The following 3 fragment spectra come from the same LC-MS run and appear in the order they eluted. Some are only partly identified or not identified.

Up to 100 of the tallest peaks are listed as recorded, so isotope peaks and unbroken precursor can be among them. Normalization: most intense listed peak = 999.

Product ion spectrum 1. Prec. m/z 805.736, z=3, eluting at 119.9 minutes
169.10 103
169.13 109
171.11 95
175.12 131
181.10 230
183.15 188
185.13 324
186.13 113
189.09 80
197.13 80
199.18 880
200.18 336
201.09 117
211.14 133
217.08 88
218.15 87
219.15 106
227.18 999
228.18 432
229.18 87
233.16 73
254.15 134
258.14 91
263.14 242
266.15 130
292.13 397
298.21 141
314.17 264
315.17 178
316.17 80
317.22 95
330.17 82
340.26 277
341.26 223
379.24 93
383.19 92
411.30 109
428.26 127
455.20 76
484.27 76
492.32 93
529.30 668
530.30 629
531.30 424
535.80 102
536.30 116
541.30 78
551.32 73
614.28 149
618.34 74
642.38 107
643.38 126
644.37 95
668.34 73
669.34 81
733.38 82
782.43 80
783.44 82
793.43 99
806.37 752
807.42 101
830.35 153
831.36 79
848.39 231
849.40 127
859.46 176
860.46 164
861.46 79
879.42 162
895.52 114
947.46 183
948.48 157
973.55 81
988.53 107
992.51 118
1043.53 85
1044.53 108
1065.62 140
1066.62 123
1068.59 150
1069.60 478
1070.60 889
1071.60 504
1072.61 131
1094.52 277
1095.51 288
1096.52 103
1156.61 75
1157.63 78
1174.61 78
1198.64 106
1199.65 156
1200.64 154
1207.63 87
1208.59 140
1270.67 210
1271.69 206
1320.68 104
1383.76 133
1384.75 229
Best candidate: SEPN[Deamidated]TTQAPPAILFVDDEATAVK
Assignment confidence: 60%
Lower-ranked matches: SEPNTTQ[Deamidated]APPAILFVDDEATAVK (20%); anything else (20%)
The site of the modification is ambiguous.
Organism: Cupriavidus metallidurans | Measured neutral mass: 2414.186 Da
What each peak is (top candidate): 317.22 y(3), 618.34 y(6), 733.38 y(7), 848.39 y(8), 947.46 y(9), 1094.52 y(10), 1207.63 y(11), 793.43 y(15)²⁺, 217.08 b(2), 830.35 b(8), 1095.51 b(11), 1208.59 b(12), 189.09 a(2), 831.36 b(8) M+1, 849.40 y(8) M+1, 1096.52 b(11) M+1

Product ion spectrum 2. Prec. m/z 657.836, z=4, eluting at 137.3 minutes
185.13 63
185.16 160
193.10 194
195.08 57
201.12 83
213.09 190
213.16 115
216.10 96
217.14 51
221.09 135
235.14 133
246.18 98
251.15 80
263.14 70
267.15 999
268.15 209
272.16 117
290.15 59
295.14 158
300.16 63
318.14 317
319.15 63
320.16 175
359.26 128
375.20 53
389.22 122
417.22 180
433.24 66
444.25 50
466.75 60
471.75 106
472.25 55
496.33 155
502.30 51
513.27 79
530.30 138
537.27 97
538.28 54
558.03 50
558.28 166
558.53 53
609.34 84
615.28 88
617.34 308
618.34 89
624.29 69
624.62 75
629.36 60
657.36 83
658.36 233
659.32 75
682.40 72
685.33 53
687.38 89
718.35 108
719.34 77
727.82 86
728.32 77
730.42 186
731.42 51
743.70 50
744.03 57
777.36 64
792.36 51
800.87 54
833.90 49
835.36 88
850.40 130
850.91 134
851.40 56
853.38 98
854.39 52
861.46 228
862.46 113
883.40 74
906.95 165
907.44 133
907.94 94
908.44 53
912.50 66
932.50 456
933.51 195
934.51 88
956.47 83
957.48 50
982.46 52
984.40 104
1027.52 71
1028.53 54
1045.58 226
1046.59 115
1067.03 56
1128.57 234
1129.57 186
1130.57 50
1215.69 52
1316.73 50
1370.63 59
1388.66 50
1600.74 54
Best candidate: MDKFTETMLSQTGLIAMIGK[Carbamidomethyl]AER
Assignment confidence: 90%
Organism: Cupriavidus metallidurans | Measured neutral mass: 2627.315 Da | Residues whose order the peaks leave open: M1-T7, M8-Q11, G13-L14, G19-K20, A21-R23
What each peak is: 375.20 y(3), 617.34 y(5), 730.42 y(6), 861.46 y(7), 932.50 y(8), 466.75 y(8)²⁺, 1045.58 y(9), 1215.69 y(11), 1316.73 y(12), 853.38 b(7), 835.36 b(7)-H2O, 272.16 int. TGL, 618.34 y(5) M+1, 731.42 y(6) M+1, 854.39 b(7) M+1, 862.46 y(7) M+1, 933.51 y(8) M+1, 934.51 y(8) M+2, 1046.59 y(9) M+1

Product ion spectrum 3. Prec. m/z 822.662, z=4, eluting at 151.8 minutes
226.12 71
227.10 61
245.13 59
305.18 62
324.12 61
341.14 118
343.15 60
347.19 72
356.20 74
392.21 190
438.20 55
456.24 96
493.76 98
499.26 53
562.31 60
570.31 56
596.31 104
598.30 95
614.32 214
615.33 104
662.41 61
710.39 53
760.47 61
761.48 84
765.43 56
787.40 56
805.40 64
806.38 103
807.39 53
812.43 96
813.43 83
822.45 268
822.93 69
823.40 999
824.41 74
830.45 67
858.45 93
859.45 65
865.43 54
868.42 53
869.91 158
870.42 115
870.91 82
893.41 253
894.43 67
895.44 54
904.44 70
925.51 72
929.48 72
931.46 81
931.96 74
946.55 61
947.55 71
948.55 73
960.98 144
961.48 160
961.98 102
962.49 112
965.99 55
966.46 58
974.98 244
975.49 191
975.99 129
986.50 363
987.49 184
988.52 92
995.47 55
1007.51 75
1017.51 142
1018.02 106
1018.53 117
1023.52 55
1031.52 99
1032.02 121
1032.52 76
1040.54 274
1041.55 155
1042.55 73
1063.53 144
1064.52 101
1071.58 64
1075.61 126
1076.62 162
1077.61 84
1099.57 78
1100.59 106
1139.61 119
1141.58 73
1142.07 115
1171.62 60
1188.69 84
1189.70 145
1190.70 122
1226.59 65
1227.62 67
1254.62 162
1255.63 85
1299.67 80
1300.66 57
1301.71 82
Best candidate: unknown
Measured neutral mass: 3286.619 Da

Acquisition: Material from Cupriavidus metallidurans CH34 was analysed. The peptides come from proteins digested with trypsin. Measured on Orbitrap Exploris 480 (HCD).